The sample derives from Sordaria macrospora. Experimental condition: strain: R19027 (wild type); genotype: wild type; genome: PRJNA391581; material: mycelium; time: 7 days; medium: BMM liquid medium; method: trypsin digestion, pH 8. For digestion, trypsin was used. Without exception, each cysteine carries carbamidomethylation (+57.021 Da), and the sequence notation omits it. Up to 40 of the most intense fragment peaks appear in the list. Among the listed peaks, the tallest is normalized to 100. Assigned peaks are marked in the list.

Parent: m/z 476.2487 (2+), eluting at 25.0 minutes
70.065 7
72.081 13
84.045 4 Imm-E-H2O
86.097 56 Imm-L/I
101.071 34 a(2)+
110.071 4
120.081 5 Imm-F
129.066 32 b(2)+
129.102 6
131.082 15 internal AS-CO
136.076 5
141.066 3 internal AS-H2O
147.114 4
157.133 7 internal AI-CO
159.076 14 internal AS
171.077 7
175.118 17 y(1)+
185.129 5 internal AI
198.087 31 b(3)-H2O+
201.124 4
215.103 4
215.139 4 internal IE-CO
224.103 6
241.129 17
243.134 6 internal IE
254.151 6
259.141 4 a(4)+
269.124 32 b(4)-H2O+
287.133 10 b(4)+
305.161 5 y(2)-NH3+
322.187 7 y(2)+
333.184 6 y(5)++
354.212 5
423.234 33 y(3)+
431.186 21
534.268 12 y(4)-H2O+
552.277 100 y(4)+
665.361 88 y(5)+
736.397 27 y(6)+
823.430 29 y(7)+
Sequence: GASAIETFR - 99%
Modified residues: none; Formula: C41H66N12O14; Calculated mass: 950.4821 Da; Mass error: +0.7 ppm; Matched intensity: 84%; Bonds covered: 7 of 8; Protein: ELYS-like domain-containing protein (SMACR_05933, A0A8S8ZI43); Position in protein: 24-32; Protein's organism: Sordaria macrospora; Residues whose order the peaks leave open: G1-A2